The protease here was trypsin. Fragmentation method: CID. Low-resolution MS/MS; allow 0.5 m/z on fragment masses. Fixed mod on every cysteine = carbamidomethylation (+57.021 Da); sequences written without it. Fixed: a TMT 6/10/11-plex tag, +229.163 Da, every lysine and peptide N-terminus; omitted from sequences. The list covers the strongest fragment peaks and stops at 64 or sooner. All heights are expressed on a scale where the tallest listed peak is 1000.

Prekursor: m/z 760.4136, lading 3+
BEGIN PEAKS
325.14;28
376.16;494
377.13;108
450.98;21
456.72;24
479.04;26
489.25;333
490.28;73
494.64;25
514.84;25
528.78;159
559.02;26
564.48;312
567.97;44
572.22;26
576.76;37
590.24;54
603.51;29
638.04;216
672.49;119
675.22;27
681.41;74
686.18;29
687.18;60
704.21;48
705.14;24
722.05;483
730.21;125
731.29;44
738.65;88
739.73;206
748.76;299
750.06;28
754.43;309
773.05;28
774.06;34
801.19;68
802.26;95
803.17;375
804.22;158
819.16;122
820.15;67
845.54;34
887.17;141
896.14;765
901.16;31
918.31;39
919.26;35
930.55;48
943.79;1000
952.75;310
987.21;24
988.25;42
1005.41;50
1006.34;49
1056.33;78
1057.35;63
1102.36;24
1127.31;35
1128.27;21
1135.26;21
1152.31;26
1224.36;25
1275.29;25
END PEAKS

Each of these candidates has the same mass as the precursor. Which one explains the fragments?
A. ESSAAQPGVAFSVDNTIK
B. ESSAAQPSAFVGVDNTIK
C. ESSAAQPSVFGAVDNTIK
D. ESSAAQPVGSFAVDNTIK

ESSAAQPGVAFSVDNTIK, listed as A. Matching b and y ions: 14 for A, 10 for B, 10 for C and 10 for D.

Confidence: 99%
Labelled peaks:
y(1)	376.16
y(2)	489.25
y(3)	590.24
y(4)	704.21
y(5)	819.16
y(6)	918.31
y(7)	1005.41
y(12) 2+	738.65
b(5)	675.22
b(9)	1056.33
b(9) 2+	528.78
b(10)	1127.31
b(10) 2+	564.48
b(11) 2+	638.04
b(16) 2+	896.14
b(17) 2+	952.75
y(3)-H2O	572.22
y(4)-H2O	686.18
y(5)-H2O	801.19
y(5)-NH3	802.26
b(12)-H2O 2+	672.49
b(13)-H2O 2+	722.05
b(6) or y(13) 2+	803.17
b(16)-H2O 2+ or b(16)-NH3 2+	887.17
prec-H2O 3+	754.43
y(1) isotope	377.13
y(2) isotope	490.28
y(4) isotope	705.14
y(5) isotope	820.15
b(9) isotope	1057.35
b(10) isotope	1128.27